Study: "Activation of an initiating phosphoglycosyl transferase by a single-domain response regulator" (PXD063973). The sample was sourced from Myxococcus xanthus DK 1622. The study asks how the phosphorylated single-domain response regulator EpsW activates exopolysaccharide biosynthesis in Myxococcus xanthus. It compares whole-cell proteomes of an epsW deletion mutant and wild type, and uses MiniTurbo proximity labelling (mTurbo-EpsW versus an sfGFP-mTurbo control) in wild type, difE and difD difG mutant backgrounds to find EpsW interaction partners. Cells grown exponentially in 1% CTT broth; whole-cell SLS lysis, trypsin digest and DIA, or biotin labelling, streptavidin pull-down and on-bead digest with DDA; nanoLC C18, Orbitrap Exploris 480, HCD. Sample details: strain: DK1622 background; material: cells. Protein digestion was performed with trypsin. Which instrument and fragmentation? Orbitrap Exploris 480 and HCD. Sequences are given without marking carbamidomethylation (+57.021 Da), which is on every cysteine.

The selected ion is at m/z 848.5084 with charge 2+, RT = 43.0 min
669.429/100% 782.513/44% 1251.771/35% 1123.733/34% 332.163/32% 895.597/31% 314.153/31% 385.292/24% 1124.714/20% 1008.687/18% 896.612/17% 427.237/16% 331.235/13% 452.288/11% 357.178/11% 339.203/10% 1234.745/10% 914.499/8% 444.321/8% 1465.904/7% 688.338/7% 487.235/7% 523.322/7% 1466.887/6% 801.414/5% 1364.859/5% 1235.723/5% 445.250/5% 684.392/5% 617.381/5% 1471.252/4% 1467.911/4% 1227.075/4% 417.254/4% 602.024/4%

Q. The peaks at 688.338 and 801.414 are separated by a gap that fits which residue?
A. It works out to 113.076, which fits leucine or isoleucine (L/I) (residue mass 113.084).

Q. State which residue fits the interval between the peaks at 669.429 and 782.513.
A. Observed 113.084, residue mass 113.084, matched to leucine or isoleucine (L/I).

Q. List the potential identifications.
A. VMTIQDLLLPQILAK
Conf.: 99%

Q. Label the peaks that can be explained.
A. 331.235 y3+, 444.321 y4+, 669.429 y6+, 782.513 y7+, 895.597 y8+, 1008.687 y9+, 1251.771 y11+, 1364.859 y12+, 1465.904 y13+, 332.163 b3+, 445.250 b4+, 688.338 b6+, 801.414 b7+, 914.499 b8+, 1234.745 y11-NH3+, 617.381 y11-H2O++, 314.153 b3-H2O+, 427.237 b4-H2O+, 417.254 a4+, 339.203 LPQ internal, 357.178 IQD internal, 452.288 LLPQ internal, 523.322 PQILA internal